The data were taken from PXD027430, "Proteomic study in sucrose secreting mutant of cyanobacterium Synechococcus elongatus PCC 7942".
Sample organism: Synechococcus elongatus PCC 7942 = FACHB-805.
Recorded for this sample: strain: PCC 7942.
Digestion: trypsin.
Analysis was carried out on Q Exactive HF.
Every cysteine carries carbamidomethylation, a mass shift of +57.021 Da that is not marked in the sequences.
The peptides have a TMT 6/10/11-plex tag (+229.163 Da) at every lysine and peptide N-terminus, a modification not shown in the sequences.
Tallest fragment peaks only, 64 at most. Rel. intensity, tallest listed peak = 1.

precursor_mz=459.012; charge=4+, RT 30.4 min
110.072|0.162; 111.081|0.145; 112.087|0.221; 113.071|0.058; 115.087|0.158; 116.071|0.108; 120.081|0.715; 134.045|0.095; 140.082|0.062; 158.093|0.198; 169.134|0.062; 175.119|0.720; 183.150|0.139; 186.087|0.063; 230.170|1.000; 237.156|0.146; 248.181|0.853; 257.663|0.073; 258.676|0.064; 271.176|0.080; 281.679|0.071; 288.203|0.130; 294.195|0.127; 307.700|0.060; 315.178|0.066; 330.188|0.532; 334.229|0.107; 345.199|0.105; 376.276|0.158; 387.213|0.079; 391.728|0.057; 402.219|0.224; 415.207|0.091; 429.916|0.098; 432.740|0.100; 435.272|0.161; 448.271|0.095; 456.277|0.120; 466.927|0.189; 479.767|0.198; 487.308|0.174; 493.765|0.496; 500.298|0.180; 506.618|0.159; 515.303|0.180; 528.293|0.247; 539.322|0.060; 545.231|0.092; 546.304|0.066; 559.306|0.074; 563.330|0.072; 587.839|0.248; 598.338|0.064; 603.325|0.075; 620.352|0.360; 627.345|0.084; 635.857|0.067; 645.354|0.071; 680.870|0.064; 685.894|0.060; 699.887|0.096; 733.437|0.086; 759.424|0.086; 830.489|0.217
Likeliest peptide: SRADSTRPLGQFLR (confident, 99%)
Calculated monoisotopic mass: 1832.0220 Da
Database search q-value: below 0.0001
Protein: Probable phosphoketolase (Synpcc7942_2080, Q31LF9)
Position in protein: 397-410
Stretches of unproven order: S1-R2, S5-R7
Peak assignments:
112.087  R-NH3 immonium
120.081  F immonium
158.093  y1-NH3
175.119  y1
186.087  internal GQ
230.170  cleaved tag
237.156  b2(2+)
271.176  y2-NH3
288.203  y2
330.188  b4(2+)
435.272  y3
456.277  b2-NH3
466.927  b11(3+)
493.765  b7-NH3(2+)
546.304  y4-NH3
563.330  y4
587.839  y10(2+)
598.338  b9-H2O(2+)
603.325  y5-NH3
620.352  y5
627.345  b10-NH3(2+)
635.857  b10(2+)
645.354  y11(2+)
680.870  y12(2+)
699.887  b11(2+)
733.437  y6
830.489  y7